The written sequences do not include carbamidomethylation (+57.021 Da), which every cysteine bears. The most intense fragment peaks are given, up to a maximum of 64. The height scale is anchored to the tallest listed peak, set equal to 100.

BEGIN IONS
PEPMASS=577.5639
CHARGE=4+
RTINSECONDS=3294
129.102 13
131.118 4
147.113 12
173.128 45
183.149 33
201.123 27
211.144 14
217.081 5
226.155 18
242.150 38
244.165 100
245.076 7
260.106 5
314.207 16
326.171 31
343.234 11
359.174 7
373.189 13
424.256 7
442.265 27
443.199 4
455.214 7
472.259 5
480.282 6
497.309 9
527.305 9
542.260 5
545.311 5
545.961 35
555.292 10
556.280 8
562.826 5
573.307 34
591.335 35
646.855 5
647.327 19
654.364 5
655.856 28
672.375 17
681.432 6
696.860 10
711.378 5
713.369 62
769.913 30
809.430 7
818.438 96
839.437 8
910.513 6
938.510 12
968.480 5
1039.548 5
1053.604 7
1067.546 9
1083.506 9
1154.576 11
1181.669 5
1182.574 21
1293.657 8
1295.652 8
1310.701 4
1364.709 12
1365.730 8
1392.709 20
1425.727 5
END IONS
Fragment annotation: y1 +K (147.113) | y2 +P (244.165) | y3 +V (343.234) | y6 +PLQ (681.432) | y9 +SER (1053.604) | y9++ (527.305) | y10++ +A (562.826) | y11 +G (1181.669) | y11++ (591.335) | y12 +E (1310.701) | y12++ (655.856) | y13 +D (1425.727) | y13++ (713.369) | y14++ +L (769.913) | y15++ +P (818.438) | y15+++ (545.961) | b2 +SL (201.123) | b3 +L (314.207) | b4 +Q (442.265) | b5 +M (573.307) | b6 +V (672.375) | y1-H2O (129.102) | y2-H2O (226.155) | y12-H2O++ (646.855) | y15-H2O++ (809.430) | b4-H2O (424.256) | b5-H2O (555.292) | b5-NH3 (556.280) | b6-H2O (654.364) | a2 (173.128) | a5 (545.311) | int. PL-CO (183.149) | int. PL (211.144) | int. SE (217.081) | int. LQ (242.150) | int. DE (245.076) | int. QM (260.106) | int. PLD (326.171) | int. QMV (359.174) | int. LQM (373.189) | int. PLDE (455.214) | int. LQMV (472.259)
Match: SLLQMVPLDEGASERPLQVPK
Assignment confidence: confident, 99%
Also possible: -
Modifications: none | Elemental formula: C101H171N27O32S | Matched intensity: 81% | Order taken from the database: S1-L2, S13-R15, P16-Q18

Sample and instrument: The sample is from Homo sapiens. The protease here was trypsin. Precursors were fragmented using HCD.